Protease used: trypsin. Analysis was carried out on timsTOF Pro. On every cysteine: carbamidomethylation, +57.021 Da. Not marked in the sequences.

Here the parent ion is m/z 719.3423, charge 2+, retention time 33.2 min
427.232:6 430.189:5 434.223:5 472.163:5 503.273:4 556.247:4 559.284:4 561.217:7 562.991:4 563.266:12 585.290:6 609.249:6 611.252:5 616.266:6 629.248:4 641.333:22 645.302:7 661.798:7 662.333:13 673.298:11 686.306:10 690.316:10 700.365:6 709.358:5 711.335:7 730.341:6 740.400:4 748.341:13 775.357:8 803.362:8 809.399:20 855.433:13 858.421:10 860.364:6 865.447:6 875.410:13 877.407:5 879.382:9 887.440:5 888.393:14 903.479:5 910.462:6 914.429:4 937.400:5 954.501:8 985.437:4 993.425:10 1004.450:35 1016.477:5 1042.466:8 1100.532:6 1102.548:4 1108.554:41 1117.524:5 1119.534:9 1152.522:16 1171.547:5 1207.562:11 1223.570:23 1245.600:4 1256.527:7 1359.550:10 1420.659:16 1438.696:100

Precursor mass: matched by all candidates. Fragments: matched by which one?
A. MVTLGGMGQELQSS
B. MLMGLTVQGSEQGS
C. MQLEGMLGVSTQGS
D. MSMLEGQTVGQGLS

MVTLGGMGQELQSS (A).

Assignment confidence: 0.90
Labelled peaks: 1004.45 is b(10) | 875.41 is b(9) | 748.34 is y(7) | 563.27 is y(5) | 1207.56 is y(12) | 993.43 is y(10) | 879.38 is y(8) | 427.23 is b(4)-H2O | 730.34 is y(7)-H2O | 1117.52 is b(11) | 434.22 is y(4) | 559.28 is b(6) | 1245.60 is b(12)